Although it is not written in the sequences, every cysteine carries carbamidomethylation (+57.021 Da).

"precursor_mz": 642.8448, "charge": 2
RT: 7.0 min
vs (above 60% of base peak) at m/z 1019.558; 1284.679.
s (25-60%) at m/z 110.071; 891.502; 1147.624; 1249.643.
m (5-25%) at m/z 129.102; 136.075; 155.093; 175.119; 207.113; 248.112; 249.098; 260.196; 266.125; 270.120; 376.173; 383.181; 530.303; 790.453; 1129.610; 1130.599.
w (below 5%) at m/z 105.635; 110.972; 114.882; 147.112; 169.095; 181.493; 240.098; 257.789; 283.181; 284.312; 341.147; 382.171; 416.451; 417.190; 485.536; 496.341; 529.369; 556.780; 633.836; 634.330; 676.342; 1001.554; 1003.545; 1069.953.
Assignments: imm H = 110.07, y1 = 175.12, b2-H2O = 248.11, b2-NH3 = 249.10, b2 = 266.13, b3-H2O = 376.17, y4 = 530.30, prec-H2O++ = 633.84, prec-NH3++ = 634.33, y6 = 790.45, y7 = 891.50, y8-H2O = 1001.55, y8 = 1019.56, y9-H2O = 1129.61, y9-NH3 = 1130.60, y9 = 1147.62, prec = 1284.68
Sequences that fit: {"HQQTFLNQLR": 0.99}
Monoisotopic mass: 1283.6735 Da; Cleavages seen: 6 of 9; Residues whose order the peaks leave open: F5-L6, N7-L9

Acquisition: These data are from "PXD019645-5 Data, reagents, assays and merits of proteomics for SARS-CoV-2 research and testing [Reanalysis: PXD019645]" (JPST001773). Enzyme: trypsin. Analysis was carried out on Orbitrap Fusion Lumos.